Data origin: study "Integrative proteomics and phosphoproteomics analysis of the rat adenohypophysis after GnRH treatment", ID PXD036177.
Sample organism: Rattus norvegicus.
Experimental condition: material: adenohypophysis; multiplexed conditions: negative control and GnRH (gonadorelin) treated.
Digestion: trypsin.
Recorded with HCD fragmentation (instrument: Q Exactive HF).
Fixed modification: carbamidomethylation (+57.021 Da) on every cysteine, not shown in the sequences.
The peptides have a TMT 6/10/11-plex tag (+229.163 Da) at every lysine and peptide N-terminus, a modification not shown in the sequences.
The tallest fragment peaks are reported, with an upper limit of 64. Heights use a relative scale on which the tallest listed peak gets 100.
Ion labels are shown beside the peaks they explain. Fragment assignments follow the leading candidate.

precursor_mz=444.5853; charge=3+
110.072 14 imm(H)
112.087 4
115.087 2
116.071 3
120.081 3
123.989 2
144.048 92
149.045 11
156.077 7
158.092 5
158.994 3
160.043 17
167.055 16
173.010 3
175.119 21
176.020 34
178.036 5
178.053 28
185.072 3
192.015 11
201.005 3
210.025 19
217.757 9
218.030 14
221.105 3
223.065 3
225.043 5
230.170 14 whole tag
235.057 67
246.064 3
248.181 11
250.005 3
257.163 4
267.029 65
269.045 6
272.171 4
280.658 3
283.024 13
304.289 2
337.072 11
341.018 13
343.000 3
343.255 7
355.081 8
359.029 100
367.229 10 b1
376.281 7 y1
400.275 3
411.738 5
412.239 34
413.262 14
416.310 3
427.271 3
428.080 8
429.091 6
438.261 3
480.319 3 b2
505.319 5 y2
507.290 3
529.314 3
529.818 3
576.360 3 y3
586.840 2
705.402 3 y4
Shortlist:
  HLM[Oxidation]EAEK - high
Calculated monoisotopic mass: 1330.7321 Da
Precursor error: +1.5 ppm
Cleavages seen: 6 of 6
Taxon: Rattus norvegicus
Measured neutral mass: 1330.734 Da
Order not shown by the fragments: none